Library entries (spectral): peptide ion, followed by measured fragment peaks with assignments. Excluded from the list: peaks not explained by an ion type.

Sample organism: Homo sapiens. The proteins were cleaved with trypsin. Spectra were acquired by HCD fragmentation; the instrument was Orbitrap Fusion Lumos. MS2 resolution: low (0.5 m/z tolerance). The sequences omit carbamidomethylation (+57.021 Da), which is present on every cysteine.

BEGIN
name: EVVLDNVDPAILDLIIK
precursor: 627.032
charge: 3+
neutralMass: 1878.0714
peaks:
mz:201.18 int:276 [a2]
mz:211.13 int:111 [b2-H2O]
mz:229.18 int:299 [b2]
mz:260.24 int:119 [y2]
mz:310.27 int:201 [b3-H2O]
mz:328.22 int:402 [b3]
mz:414.30 int:75 [y7 2+]
mz:423.31 int:98 [b4-H2O]
mz:441.29 int:99 [b4]
mz:486.38 int:157 [y4]
mz:498.59 int:655 [y9 2+]
mz:538.27 int:93 [b5-H2O]
mz:556.40 int:102 [b5]
mz:601.44 int:393 [y5]
mz:602.46 int:101 [y5 iso1]
mz:652.40 int:88 [b6-H2O]
mz:653.41 int:134 [b6-NH3 or y12-H2O 2+]
mz:670.41 int:260 [b6]
mz:714.49 int:779 [y6]
mz:715.49 int:247 [y6 iso1]
mz:751.40 int:98 [b7-H2O]
mz:769.43 int:86 [b7]
mz:827.65 int:569 [y7]
mz:828.61 int:248 [y7 iso1]
mz:884.46 int:158 [b8]
mz:898.68 int:322 [y8]
mz:899.67 int:125 [y8 iso1]
mz:995.80 int:999 [y9]
mz:996.74 int:435 [y9 iso1]
mz:1052.62 int:88 [b10]
mz:1110.77 int:284 [y10]
mz:1111.79 int:120 [y10 iso1]
END
Certainty: near certain

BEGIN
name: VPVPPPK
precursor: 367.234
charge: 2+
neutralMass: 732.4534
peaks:
mz:129.18 int:83 [y1-H2O]
mz:147.20 int:94 [y1]
mz:169.16 int:513 [a2]
mz:197.20 int:348 [b2]
mz:219.76 int:82 [y4 2+]
mz:226.20 int:33 [y2-H2O]
mz:244.22 int:128 [y2]
mz:317.78 int:66 [y6 2+]
mz:323.27 int:27 [y3-H2O]
mz:341.24 int:363 [y3]
mz:420.31 int:25 [y4-H2O]
mz:438.32 int:999 [y4]
mz:439.31 int:189 [y4 iso1]
mz:537.46 int:49 [y5]
mz:538.39 int:15 [y5 iso1]
mz:634.48 int:29 [y6]
END
Certainty: near certain